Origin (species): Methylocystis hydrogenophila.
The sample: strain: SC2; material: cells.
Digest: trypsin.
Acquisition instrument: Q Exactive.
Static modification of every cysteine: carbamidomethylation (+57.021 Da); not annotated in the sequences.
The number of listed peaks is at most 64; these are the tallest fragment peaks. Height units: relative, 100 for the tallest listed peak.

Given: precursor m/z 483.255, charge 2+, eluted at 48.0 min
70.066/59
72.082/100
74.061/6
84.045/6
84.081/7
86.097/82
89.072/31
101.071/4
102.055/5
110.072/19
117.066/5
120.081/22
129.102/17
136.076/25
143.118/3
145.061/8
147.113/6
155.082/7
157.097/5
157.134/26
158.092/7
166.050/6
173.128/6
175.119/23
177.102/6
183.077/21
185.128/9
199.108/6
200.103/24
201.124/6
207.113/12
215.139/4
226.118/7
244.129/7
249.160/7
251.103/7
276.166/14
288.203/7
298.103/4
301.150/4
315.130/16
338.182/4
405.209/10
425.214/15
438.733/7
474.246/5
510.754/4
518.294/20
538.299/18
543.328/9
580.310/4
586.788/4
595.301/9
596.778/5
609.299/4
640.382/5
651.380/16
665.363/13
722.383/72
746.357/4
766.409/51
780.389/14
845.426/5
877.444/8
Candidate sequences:
#1 SGVGFIETR, 0.98
Calculated monoisotopic mass: 964.4978 Da
Explained intensity: 46%
Backbone bonds with an ion: 7 of 8
Observed mass: 964.495 Da
Order not fixed by the main ion series: S1-G2
Assignments: 72.082 [V immonium] | 74.061 [T immonium] | 84.045 [E-H2O immonium] | 86.097 [L/I immonium] | 102.055 [E immonium] | 117.066 [a2] | 120.081 [F immonium] | 129.102 [int(GV-CO)] | 145.061 [b2] | 157.097 [int(GV)] | 158.092 [y1-NH3] | 175.119 [y1] | 226.118 [b3-H2O] | 244.129 [b3] | 276.166 [y2] | 301.150 [b4] | 405.209 [y3] | 474.246 [precursor-H2O^2] | 518.294 [y4] | 665.363 [y5] | 722.383 [y6]
Likely co-fragmented peptide: AQDLLSYR (2+, m/z 483.26): 200.103 [b2] | 315.130 [b3] | 338.182 [y2] | 425.214 [y3] | 538.299 [y4] | 651.380 [y5] | 766.409 [y6]